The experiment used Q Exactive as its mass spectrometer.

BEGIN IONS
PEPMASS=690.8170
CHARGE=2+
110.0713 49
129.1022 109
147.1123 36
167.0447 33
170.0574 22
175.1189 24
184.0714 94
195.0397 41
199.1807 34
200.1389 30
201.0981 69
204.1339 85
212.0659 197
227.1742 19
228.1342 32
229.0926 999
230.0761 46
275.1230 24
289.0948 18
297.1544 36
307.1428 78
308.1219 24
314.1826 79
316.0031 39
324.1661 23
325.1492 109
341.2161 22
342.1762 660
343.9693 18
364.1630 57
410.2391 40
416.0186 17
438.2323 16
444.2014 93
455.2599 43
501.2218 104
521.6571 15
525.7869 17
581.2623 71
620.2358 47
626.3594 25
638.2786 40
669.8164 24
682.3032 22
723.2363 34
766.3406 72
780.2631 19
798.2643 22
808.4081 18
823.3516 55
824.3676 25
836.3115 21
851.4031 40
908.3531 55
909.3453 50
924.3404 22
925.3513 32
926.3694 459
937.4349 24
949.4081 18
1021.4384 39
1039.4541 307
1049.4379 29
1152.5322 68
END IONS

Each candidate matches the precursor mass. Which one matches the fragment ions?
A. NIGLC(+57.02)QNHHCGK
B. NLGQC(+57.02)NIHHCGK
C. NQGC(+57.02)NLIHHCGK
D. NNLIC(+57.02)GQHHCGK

D
Matched fragment ions of the b and y series: 8 for A, 8 for B, 6 for C and 13 for D.

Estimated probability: 0.99
Labelled peaks: 229.09 = b2+; 342.18 = b3+; 926.37 = y8+; 1039.45 = y9+; 212.07 = b2-NH3+; 325.15 = b3-NH3+; 129.10 = y1-H2O+; 444.20 = y4+; 204.13 = y2+; 314.18 = a3+; 307.14 = y3+; 766.34 = y7+; 581.26 = y5+; 201.10 = a2+; 1152.53 = y10+; 909.35 = y8-NH3+; 110.07 = Imm-H; 455.26 = b4+; 147.11 = y1+; 199.18 = LI-CO internal; 228.13 = NL internal; 200.14 = NL-CO internal; 275.12 = HH internal; 937.43 = b8+; 324.17 = b3-H2O+; 341.22 = NLI internal; 682.30 = precursor-NH3++; 227.17 = LI internal; 438.23 = b4-NH3+